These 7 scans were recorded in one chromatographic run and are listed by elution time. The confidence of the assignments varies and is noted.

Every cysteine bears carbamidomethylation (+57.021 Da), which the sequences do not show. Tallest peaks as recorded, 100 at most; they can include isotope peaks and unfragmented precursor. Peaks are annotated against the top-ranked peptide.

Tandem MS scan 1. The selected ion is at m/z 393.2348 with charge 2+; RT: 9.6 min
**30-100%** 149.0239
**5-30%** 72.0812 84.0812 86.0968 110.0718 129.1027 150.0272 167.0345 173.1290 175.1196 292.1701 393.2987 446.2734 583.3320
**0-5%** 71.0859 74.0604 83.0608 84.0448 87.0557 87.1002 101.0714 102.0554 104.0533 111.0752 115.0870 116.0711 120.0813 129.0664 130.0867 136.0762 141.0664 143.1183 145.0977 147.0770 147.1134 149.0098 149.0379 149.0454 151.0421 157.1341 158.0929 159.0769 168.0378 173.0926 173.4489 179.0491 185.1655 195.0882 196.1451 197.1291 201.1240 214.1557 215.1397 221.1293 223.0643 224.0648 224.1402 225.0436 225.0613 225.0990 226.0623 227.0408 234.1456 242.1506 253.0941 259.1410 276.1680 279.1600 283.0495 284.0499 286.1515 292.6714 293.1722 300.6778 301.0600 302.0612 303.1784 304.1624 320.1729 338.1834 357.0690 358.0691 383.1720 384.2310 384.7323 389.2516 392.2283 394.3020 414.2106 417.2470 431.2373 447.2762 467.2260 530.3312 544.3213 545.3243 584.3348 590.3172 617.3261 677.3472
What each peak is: y1 +R = 175.1196, y2 +T = 276.1680, y3 +I = 389.2516, y4 +G = 446.2734, y6++ +GP = 300.6778, y1-NH3 = 158.0929, y2-NH3 = 259.1410, precursor-H2O++ = 384.2310, imm(T) = 74.0604, imm(K-NH3) = 84.0812, imm(L/I) = 86.0968, imm(L/I) isotope = 87.1002, precursor-H2O++ isotope = 384.7323, y4 isotope = 447.2762
Suggested sequence: KGGPGITR
Assignment confidence: 25%
Neutral mass: 784.455 Da

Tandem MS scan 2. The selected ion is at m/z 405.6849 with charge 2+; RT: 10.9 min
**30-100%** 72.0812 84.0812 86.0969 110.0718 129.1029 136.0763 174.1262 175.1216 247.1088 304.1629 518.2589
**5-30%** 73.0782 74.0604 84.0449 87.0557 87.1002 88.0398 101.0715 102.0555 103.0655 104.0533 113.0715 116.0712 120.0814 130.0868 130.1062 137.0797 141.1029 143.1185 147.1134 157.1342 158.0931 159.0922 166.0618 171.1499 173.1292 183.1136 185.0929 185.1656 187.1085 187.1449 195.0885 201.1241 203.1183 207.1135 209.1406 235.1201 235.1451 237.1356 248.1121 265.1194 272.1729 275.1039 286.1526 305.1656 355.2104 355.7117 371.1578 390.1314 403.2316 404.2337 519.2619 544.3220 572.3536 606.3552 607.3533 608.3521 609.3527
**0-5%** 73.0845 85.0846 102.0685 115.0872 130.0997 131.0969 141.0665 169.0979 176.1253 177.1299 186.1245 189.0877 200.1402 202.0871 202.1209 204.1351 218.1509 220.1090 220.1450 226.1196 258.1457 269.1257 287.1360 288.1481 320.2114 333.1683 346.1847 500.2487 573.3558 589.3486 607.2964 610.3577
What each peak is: none made
Suggested sequence: unassigned
Neutral mass: 809.355 Da

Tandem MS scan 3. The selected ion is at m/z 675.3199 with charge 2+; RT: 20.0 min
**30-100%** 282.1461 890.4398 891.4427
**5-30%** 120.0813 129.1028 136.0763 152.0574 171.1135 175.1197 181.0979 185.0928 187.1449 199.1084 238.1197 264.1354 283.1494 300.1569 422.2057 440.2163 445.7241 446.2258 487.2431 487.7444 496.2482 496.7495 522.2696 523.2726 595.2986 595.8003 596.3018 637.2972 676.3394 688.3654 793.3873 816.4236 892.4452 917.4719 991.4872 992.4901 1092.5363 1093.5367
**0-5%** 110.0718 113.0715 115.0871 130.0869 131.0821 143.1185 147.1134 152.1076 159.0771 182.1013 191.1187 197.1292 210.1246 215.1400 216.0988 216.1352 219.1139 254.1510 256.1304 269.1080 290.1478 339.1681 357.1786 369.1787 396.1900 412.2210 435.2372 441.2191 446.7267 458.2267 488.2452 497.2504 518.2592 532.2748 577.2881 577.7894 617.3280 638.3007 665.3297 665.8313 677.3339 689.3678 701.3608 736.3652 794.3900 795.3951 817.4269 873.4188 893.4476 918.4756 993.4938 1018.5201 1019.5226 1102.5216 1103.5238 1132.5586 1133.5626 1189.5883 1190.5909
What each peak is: none made
Suggested sequence: unknown
Neutral mass: 1348.625 Da
A peptide near this m/z would explain some peaks: GTPTTPGVDSPYR, 2+, precursor 674.33. Ions: b2 = 159.0771, y1 = 175.1197, b3 = 256.1304, b4 = 357.1786, y3 = 435.2372, b5 = 458.2267, y4 = 522.2696, y5 = 637.2972, y6 = 736.3652, y7 = 793.3873, y8 = 890.4398, y9 = 991.4872, y10 = 1092.5363, y11 = 1189.5883

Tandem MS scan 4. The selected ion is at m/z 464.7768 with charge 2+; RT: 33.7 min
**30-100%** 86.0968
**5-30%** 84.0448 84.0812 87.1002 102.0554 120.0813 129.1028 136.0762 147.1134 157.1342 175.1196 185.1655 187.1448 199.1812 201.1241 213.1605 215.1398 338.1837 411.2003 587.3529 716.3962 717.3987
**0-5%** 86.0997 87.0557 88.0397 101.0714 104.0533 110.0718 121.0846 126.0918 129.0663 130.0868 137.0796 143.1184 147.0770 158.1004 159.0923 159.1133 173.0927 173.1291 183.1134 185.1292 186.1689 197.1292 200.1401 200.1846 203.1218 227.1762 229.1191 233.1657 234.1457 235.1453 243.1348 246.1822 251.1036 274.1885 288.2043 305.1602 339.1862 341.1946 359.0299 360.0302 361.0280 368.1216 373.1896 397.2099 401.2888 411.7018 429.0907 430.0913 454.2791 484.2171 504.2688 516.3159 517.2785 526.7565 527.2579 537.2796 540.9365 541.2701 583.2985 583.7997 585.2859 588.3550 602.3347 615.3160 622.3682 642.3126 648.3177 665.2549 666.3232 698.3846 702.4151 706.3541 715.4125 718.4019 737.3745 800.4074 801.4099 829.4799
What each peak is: y1 +R = 175.1196, y2 +L = 288.2043, y3 +L = 401.2888, y4 +D = 516.3159, y5 +A = 587.3529, y6 +E = 716.3962, y7 +I = 829.4799, b2 +VI = 213.1605, y6-H2O = 698.3846, a2 = 185.1655, imm(E-H2O) = 84.0448, imm(L/I) = 86.0968, imm(D) = 88.0397, imm(E) = 102.0554, imm(L/I) isotope = 87.1002, a2 isotope = 186.1689, y5 isotope = 588.3550, y6 isotope = 717.3987, y6 2nd isotope = 718.4019
Suggested sequence: VIEADLLR
Assignment confidence: 95%
Modified residues: none; Theoretical neutral mass: 927.5389 Da; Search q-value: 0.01; Neutral mass: 927.539 Da

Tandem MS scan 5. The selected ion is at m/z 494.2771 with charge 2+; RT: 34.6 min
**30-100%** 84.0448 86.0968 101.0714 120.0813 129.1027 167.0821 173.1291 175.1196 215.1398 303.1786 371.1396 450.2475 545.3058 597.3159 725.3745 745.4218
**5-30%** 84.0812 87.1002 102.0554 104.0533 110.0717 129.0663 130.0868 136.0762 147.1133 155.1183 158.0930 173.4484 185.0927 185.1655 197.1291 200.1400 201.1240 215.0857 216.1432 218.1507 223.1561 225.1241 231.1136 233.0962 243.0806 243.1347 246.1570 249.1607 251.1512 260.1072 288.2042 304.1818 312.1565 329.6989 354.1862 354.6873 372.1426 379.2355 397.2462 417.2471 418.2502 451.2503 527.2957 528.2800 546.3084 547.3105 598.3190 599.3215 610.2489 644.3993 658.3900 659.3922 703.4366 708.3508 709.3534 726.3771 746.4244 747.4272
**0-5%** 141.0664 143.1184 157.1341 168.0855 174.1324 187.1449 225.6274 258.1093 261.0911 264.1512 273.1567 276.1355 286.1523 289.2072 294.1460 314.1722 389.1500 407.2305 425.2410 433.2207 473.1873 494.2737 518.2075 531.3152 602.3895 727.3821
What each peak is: y1 +R = 175.1196, y2 +L = 288.2042, y3 +E = 417.2471, y4 +Q = 545.3058, y4++ = 273.1567, y5 +I = 658.3900, y5++ = 329.6989, y6 +S = 745.4218, b2 +EL = 243.1347, y1-NH3 = 158.0930, y4-H2O = 527.2957, y4-NH3 = 528.2800, y4-H2O++ = 264.1512, b2-H2O = 225.1241, b3-H2O = 312.1565, b4-H2O = 425.2410, a1 = 102.0554, a2 = 215.1398, imm(E-H2O) = 84.0448, imm(L/I) = 86.0968, imm(Q) = 101.0714, imm(L/I) isotope = 87.1002, a2 isotope = 216.1432, y2 isotope = 289.2072, y3 isotope = 418.2502, y4 isotope = 546.3084, y4 2nd isotope = 547.3105, y5 isotope = 659.3922, y6 isotope = 746.4244, y6 2nd isotope = 747.4272
Suggested sequence: ELSIQELR
Assignment confidence: 90%
Modified residues: none; Theoretical neutral mass: 986.5397 Da; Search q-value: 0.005; Neutral mass: 986.540 Da
Apparently also in the isolation window: EMQFFGAR, 2+, precursor 493.23. Ions: y2 = 246.1570, b2 = 261.0911, y3 = 303.1786, b3 = 389.1500, y4 = 450.2475, y5 = 597.3159, y6 = 725.3745

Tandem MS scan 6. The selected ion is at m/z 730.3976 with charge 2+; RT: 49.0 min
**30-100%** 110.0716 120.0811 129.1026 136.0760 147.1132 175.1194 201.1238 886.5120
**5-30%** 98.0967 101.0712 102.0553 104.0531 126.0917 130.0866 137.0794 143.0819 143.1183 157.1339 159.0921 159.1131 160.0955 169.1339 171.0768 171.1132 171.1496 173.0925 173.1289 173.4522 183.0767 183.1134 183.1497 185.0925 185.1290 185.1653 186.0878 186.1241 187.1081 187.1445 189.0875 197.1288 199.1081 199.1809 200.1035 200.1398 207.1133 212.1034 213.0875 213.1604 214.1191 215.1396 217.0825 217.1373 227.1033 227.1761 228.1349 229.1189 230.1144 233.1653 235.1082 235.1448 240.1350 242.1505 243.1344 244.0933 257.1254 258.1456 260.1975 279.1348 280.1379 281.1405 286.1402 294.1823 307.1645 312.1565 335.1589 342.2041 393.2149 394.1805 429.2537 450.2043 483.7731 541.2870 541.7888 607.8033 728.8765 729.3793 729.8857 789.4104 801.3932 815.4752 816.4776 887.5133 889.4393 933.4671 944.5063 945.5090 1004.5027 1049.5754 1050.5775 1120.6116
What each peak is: y1 +R = 175.1194, y8 = 815.4752, y9 +A = 886.5120, y10 +Y = 1049.5754, y11 +A = 1120.6116, b2 +EP = 227.1033, b4-H2O = 393.2149, a1 = 102.0553, a2 = 199.1081, internal-AGV = 228.1349, internal-SIG-H2O = 240.1350, internal-SIG = 258.1456, imm(Y) = 136.0760, imm(Y) isotope = 137.0794, y8 isotope = 816.4776, y9 isotope = 887.5133, y10 isotope = 1050.5775
Suggested sequence: EPIAYAGVNSIGLR
Assignment confidence: 80%
Neutral mass: 1458.781 Da

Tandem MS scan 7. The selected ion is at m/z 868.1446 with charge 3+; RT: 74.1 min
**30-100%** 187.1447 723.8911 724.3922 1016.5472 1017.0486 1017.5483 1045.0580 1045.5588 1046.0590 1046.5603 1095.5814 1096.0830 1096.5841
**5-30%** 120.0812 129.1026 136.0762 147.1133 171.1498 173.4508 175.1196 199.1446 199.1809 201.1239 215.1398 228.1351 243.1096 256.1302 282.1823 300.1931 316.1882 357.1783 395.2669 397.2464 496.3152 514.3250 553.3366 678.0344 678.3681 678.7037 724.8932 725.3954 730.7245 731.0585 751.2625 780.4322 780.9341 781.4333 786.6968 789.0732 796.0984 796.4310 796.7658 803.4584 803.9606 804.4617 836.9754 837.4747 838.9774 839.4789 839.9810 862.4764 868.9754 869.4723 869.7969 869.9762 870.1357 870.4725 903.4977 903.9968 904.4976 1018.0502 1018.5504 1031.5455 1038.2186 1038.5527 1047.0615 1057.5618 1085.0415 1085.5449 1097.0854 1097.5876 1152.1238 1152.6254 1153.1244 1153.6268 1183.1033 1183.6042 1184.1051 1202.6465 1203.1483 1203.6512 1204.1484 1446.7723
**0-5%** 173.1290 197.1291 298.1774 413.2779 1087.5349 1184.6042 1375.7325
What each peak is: y1 +R = 175.1196, y15++ = 803.4584, y16++ +A = 838.9774, y17++ +E = 903.4977, y19++ +PE = 1016.5472, y20++ +G = 1045.0580, y21++ +T = 1095.5814, y22++ +L = 1152.1238, y23++ +T = 1202.6465, b2 +VV = 199.1446, b3 +T = 300.1931, b4 +L = 413.2779, b5 +T = 514.3250, b3-H2O = 282.1823, b4-H2O = 395.2669, b5-H2O = 496.3152, b6-H2O = 553.3366, a2 = 171.1498, precursor-NH3+++ = 862.4764, internal-VT-CO = 173.1290, internal-TL-CO = 187.1447, internal-TL-H2O = 197.1291, internal-VT = 201.1239, internal-TL = 215.1398, internal-TGP = 256.1302, internal-TLT-H2O = 298.1774, internal-TLT = 316.1882, y15++ isotope = 803.9606, y15++ 2nd isotope = 804.4617, y16++ isotope = 839.4789, y16++ 2nd isotope = 839.9810, y17++ isotope = 903.9968, y17++ 2nd isotope = 904.4976, y19++ isotope = 1017.0486, y19++ 2nd isotope = 1017.5483, y19++ 3rd isotope = 1018.0502, y20++ isotope = 1045.5588, y20++ 2nd isotope = 1046.0590, y20++ 3rd isotope = 1046.5603, y21++ isotope = 1096.0830, y21++ 2nd isotope = 1096.5841, y21++ 3rd isotope = 1097.0854, y22++ isotope = 1152.6254, y22++ 2nd isotope = 1153.1244, y22++ 3rd isotope = 1153.6268, y23++ isotope = 1203.1483, y23++ 2nd isotope = 1203.6512, y23++ 3rd isotope = 1204.1484
Suggested sequence: VVTLTGPEEAPIEVVNALERPAAAR
Assignment confidence: 90%
Modified residues: none; Theoretical neutral mass: 2601.4126 Da; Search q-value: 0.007; Neutral mass: 2601.412 Da

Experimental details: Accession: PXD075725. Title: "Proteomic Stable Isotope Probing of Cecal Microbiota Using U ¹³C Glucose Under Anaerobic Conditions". Digestion enzyme: trypsin. Fragmentation was carried out by HCD, with Orbitrap Fusion Lumos as the instrument.